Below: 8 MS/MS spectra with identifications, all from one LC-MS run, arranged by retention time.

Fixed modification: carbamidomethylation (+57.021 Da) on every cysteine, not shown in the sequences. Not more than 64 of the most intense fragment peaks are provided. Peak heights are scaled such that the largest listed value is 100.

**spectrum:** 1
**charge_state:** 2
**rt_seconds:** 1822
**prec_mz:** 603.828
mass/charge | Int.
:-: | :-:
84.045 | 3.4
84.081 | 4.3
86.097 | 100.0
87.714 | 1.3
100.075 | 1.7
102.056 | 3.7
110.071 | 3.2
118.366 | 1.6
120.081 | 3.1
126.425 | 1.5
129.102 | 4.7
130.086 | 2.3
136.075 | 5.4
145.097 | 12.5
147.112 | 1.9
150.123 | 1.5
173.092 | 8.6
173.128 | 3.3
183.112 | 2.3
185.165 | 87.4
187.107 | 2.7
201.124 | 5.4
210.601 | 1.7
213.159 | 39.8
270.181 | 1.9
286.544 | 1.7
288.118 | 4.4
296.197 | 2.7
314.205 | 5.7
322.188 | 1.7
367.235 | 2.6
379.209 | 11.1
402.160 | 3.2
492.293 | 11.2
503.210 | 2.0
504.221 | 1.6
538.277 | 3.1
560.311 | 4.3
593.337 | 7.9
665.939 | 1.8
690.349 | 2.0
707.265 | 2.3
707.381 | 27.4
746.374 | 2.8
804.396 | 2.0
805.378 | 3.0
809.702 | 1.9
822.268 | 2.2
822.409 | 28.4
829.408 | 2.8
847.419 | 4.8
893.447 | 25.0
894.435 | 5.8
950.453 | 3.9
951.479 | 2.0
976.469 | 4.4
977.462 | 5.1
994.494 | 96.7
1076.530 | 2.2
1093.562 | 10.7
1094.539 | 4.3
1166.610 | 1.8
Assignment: IVTAN(deam)NTIGRF (prob. 99%)
Formula: C53H87N15O17; Intensity explained: 85%; Observed mass: 1205.641 Da
Annotated peaks:
86.097: immonium L/I
120.081: immonium F
145.097: int TA-28
173.092: int TA
173.128: int VT-28
183.112: int VT-18
185.165: a2
201.124: int VT
213.159: b2
288.118: int TAN(deam)
296.197: b3-18
314.205: b3
322.188: y2
367.235: b4-18
379.209: y3
402.160: int TAN(deam)N
492.293: y4
538.277: y10-18(2+)
593.337: y5
690.349: y6-17
707.381: y6
804.396: y7-18
805.378: y7-17
822.409: y7
893.447: y8
977.462: y9-17
994.494: y9
1076.530: y10-17
1093.562: y10

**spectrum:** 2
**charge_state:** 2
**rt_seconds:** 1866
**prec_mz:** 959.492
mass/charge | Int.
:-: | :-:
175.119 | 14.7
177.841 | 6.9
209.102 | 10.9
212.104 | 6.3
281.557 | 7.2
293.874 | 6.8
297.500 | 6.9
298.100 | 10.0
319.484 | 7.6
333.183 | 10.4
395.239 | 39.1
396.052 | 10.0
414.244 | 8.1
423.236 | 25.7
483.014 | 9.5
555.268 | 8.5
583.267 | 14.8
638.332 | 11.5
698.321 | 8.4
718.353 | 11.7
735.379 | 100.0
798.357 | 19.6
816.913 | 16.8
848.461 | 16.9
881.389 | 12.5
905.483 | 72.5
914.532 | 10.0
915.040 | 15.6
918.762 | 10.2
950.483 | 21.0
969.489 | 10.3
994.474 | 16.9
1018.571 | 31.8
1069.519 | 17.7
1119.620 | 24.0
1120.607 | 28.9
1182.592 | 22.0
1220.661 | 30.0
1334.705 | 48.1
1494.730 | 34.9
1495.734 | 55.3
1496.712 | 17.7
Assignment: ITAHCNTTIGLPGTFSAR with an M+1 precursor (prob. 99%)
Formula: C82H133N25O26S; Intensity explained: 77%; Observed mass: 1916.969 Da (M+1 peak)
Annotated peaks:
175.119: y1
209.102: int AH
333.183: y3
395.239: a4
423.236: b4
555.268: a5
583.267: b5
638.332: y6
718.353: y7-17
735.379: y7
798.357: b7
848.461: y8
881.389: b8-18
905.483: y9
950.483: parent-17(2+)
994.474: b9-18
1018.571: y10
1069.519: b10
1119.620: y11
1182.592: b11
1220.661: y12
1334.705: y13
1494.730: y14
1495.734: y14 iso1

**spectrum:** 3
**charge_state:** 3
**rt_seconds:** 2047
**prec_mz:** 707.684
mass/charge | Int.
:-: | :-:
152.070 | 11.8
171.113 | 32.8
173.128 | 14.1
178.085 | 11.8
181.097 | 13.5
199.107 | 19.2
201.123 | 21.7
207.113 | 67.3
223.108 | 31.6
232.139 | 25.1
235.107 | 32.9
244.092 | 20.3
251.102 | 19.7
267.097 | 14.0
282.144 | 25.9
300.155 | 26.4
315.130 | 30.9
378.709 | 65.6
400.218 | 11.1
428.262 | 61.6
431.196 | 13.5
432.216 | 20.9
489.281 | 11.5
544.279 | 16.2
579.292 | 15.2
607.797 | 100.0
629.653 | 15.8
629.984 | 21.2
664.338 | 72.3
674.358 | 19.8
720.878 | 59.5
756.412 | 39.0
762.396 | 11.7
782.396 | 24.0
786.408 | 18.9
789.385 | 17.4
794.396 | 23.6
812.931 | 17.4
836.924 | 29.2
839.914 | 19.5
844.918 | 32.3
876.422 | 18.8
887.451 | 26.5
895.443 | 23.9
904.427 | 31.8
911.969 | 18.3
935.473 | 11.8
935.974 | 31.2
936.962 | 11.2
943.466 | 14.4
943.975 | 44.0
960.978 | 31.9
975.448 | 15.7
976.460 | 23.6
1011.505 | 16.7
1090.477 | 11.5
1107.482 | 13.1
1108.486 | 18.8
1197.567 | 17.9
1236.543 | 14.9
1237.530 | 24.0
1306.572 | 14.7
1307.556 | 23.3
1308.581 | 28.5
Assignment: YAPTTM(ox)LIGATNN(deam)GRDVGPR (prob. 90%) or YAP(ox)TTMLIGATNN(deam)GRDVGPR (prob. 10%)
The fragments leave the site open.
Formula: C89H145N27O31S; Intensity explained: 52%; Observed mass: 2120.030 Da
Annotated peaks (top candidate):
171.113: int IG
181.097: int PT-18
199.107: int PT
207.113: a2
235.107: b2
282.144: int PTT-18
300.155: int PTT
378.709: y7(2+)
428.262: y4
579.292: y11(2+)
607.797: y12(2+)
629.653: y18(3+)
629.984: y18(3+) iso1
664.338: y13(2+)
720.878: y14(2+)
756.412: y7
762.396: y15-64(2+)
794.396: y15(2+)
844.918: y16(2+)
895.443: y17(2+)
911.969: y18-64(2+)
935.473: y18-17(2+)
943.975: y18(2+)
1197.567: y12-17

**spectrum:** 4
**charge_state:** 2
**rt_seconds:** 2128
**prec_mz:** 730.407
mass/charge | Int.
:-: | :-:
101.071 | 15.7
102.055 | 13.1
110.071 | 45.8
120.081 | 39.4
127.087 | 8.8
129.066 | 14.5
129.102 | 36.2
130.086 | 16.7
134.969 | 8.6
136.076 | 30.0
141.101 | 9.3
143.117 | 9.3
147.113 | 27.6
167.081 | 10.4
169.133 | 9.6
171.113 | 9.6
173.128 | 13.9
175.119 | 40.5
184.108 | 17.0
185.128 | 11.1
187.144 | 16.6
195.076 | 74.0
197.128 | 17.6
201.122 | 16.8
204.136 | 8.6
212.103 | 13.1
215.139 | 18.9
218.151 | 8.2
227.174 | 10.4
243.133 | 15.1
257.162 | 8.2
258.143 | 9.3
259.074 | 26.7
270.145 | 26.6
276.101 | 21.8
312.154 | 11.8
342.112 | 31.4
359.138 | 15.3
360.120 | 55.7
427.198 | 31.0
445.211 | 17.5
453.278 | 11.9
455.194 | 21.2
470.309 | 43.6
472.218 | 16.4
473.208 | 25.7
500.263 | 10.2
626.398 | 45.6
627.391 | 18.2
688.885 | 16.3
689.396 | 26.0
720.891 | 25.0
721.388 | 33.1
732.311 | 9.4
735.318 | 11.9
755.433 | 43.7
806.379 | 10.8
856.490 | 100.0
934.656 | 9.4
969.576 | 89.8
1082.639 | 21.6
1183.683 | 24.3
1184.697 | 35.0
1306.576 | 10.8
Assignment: QM(ox)TILTEGVPVVR with an M+1 precursor (prob. 99%)
Formula: C63H111N17O20S; Intensity explained: 51%; Observed mass: 1458.799 Da (M+1 peak)
Annotated peaks:
101.071: a1
102.055: immonium E
169.133: int VP-28
175.119: y1
187.144: int TI-28
197.128: int VP
212.103: b2-64
215.139: int TI
227.174: int IL
257.162: y2-17
259.074: b2-17
276.101: b2
359.138: b3-18
360.120: b3-17
453.278: y4-17
470.309: y4
472.218: b4-18
473.208: b4-17
626.398: y6
720.891: parent-18(2+)
721.388: parent-17(2+)
755.433: y7
856.490: y8
969.576: y9
1082.639: y10
1183.683: y11

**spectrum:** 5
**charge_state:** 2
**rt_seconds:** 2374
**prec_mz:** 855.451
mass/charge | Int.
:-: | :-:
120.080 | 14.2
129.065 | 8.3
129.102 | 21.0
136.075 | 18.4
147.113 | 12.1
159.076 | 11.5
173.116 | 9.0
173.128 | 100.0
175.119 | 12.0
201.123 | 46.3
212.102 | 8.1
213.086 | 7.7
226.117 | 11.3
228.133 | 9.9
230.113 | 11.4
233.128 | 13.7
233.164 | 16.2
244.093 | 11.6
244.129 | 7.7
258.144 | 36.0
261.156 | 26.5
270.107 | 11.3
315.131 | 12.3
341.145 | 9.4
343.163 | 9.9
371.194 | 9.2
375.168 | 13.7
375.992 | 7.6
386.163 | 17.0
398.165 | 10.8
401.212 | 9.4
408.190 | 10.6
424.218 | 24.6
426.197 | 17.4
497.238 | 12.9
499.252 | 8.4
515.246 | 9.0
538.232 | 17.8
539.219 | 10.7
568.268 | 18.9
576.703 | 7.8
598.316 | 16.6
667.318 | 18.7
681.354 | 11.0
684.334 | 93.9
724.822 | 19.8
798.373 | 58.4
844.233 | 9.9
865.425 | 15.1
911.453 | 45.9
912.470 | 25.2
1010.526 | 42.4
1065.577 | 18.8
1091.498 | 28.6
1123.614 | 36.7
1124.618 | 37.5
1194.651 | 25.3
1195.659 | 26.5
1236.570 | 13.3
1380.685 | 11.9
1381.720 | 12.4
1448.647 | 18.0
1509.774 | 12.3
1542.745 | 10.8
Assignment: TVGADAALVINPYYNK with an M+1 precursor (prob. 99%)
Formula: C78H121N19O24; Intensity explained: 65%; Observed mass: 1708.887 Da (M+1 peak)
Annotated peaks:
129.065: int GA
129.102: y1-18
136.075: immonium Y
147.113: y1
173.128: a2
201.123: b2
212.102: int NP
228.133: int IN
244.093: int GAD
244.129: y2-17
258.144: b3
261.156: y2
315.131: int GADA
343.163: int VGAD
371.194: int DAAL
375.168: int NPY
424.218: y3
426.197: b5-18
497.238: b6-18
515.246: b6
538.232: int NPYY
568.268: b7-18
681.354: b8-18
684.334: y5
798.373: y6
911.453: y7
1010.526: y8
1123.614: y9
1124.618: y9 iso1
1194.651: y10
1195.659: y10 iso1

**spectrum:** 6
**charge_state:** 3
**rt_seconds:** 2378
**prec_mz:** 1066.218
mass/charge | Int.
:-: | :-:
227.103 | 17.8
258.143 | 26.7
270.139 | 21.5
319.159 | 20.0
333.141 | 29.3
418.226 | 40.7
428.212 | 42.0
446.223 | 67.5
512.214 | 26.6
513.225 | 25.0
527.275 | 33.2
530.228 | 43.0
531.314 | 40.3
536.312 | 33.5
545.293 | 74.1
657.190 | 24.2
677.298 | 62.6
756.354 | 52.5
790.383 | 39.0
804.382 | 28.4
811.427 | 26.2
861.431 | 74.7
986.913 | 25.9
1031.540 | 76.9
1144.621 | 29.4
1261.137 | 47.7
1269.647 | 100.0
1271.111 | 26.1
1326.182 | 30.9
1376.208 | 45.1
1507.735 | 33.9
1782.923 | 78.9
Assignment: TSSGIVLPDSAQEKPQQGEVIAVGSGEVIDGK with an M+1 precursor (prob. 90%)
Formula: C136H227N37O51; Intensity explained: 54%; Observed mass: 3195.632 Da (M+1 peak)
Annotated peaks:
258.143: int EK
319.159: y3
333.141: b4
418.226: a5
428.212: b5-18
446.223: b5
531.314: y5
545.293: b6
861.431: y9
1031.540: y11
1144.621: y12
1269.647: y25(2+)
1326.182: y26(2+)
1782.923: y18

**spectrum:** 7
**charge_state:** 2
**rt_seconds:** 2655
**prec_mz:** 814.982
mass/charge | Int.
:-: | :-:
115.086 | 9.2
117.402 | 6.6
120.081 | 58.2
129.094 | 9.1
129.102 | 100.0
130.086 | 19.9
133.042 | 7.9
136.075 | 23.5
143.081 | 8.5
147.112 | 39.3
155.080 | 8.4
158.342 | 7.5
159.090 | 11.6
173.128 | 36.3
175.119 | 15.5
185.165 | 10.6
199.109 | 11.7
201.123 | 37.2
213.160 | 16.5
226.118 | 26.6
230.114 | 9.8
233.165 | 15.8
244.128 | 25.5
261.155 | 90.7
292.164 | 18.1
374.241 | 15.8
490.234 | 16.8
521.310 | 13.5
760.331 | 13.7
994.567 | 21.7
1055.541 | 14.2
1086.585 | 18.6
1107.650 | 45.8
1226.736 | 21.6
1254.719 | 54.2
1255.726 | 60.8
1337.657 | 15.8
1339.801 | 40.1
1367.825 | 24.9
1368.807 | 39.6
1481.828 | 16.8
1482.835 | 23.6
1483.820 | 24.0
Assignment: SLEQGLRPILFINK with an M+1 precursor (prob. 90%)
Formula: C75H126N20O20; Intensity explained: 66%; Observed mass: 1627.949 Da (M+1 peak)
Annotated peaks:
120.081: immonium F
129.102: y1-18
130.086: y1-17
147.112: y1
173.128: a2
201.123: b2
244.128: y2-17
261.155: y2
374.241: y3
521.310: y4
994.567: b9
1107.650: b10
1254.719: b11
1255.726: b11 iso1
1339.801: a12
1367.825: b12
1481.828: b13
1482.835: b13 iso1

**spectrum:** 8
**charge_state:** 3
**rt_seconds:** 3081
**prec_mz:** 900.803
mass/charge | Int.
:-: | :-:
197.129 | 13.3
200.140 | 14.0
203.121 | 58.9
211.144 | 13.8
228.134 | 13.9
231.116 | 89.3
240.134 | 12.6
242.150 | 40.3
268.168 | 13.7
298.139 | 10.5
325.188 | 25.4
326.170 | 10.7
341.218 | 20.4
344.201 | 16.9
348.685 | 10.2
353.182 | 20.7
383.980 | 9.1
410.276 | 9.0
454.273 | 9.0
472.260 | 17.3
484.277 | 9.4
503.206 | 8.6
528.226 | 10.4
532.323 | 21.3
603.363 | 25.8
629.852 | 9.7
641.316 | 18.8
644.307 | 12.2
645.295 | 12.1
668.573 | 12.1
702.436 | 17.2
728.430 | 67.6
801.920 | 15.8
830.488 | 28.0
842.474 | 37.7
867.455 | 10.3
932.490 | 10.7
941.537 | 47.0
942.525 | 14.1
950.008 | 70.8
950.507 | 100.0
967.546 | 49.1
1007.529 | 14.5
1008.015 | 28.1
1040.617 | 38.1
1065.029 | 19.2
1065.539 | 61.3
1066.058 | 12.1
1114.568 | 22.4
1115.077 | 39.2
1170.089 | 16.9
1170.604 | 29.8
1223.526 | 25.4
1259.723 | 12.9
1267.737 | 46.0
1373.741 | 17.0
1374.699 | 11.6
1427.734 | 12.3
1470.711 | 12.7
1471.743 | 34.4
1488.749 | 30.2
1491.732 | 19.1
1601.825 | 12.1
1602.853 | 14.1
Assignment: MVIQVDDPSLIDDYKHQVAPIFR with an M+1 precursor (prob. 99%)
Formula: C122H191N31O36S; Intensity explained: 58%; Observed mass: 2699.387 Da (M+1 peak)
Annotated peaks:
200.140: int QV-28
203.121: a2
211.144: int PI
228.134: int QV
231.116: b2
242.150: int IQ
268.168: int VAP
341.218: int VIQ
344.201: b3
472.260: b4
484.277: y8(2+)
532.323: y4
603.363: y5
629.852: y10(2+)
641.316: int PSLIDD
702.436: y6
830.488: y7
950.008: y16(2+)
950.507: y8-17
967.546: y8
1007.529: y17(2+)
1065.029: y18(2+)
1065.539: y18(2+) iso1
1114.568: y19(2+)
1115.077: y19(2+) iso1
1170.089: y20-17(2+)
1373.741: y11
1471.743: y12-17
1488.749: y12
1601.825: y13

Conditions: Species listed for the study: Anaerostipes caccae and Pseudoramibacter alactolyticus. Proteomics of the chain-elongating bacteria Pseudoramibacter alactolyticus and Anaerostipes caccae grown on lactate with added acetate. For P. alactolyticus, the effect of leaving out acetate on the soluble proteome was also tested by comparing cultures grown on lactate with and without acetate. Conditions of this sample: material: cells; time: mid-exponential phase. For digestion, trypsin was used. How were the spectra acquired? On Q Exactive, using HCD.